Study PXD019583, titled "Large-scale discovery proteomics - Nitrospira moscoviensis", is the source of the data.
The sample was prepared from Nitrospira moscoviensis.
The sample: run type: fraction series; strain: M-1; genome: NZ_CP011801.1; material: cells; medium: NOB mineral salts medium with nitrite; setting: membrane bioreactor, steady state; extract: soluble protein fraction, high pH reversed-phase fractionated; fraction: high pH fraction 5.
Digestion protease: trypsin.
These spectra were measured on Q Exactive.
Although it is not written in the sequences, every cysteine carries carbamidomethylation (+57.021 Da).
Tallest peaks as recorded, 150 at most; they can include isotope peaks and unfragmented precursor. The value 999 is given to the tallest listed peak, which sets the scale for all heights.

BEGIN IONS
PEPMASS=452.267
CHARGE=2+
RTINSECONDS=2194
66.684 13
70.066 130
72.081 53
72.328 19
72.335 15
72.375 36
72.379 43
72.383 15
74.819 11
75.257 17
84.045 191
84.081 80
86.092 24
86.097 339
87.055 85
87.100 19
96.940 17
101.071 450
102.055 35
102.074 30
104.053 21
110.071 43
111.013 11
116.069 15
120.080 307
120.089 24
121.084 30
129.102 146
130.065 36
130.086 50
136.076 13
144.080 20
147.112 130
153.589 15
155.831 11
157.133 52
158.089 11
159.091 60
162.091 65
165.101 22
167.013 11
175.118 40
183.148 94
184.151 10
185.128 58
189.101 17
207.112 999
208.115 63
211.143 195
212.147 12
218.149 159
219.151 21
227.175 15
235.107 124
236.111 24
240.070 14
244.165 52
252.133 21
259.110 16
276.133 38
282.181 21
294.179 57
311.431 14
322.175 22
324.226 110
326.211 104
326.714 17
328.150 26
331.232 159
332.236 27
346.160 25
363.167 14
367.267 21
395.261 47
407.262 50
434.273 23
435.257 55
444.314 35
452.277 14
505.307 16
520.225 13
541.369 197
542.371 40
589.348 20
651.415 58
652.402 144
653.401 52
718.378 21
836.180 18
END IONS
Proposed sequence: SFQPILAK, 99%
Modified residues: none
Formula: C43H70N10O11
Calculated monoisotopic mass: 902.5226 Da
Explained intensity: 75%
From protein: Anthranilate phosphoribosyltransferase (trpD, A0A0K2G7C8)
Taxon: Nitrospira moscoviensis
Fragment assignments:
- a2, 207.11
- immonium Q, 101.07
- immonium L/I, 86.10
- immonium F, 120.08
- y5, 541.37
- PI internal, 211.14
- immonium Q-NH3, 84.05
- y3, 331.23
- y2, 218.15
- y1-H2O, 129.10
- y6-NH3, 652.40
- y1, 147.11
- immonium P, 70.07
- b2, 235.11
- PIL internal, 324.23
- PI-CO internal, 183.15
- immonium K-NH3, 84.08
- a2 isotope, 208.12
- LA internal, 185.13
- y6-NH3 isotope, 653.40
- LA-CO internal, 157.13
- y1-NH3, 130.09
- PILA internal, 395.26
- y5 isotope, 542.37
- FQ internal, 276.13
- y4, 444.31
- immonium F isotope, 121.08
- immonium Q isotope, 102.07
- y3 isotope, 332.24
- b2 isotope, 236.11
- y2 isotope, 219.15
- immonium L/I isotope, 87.10
- IL internal, 227.18
- b3, 363.17
- PI internal isotope, 212.15
- PI-CO internal isotope, 184.15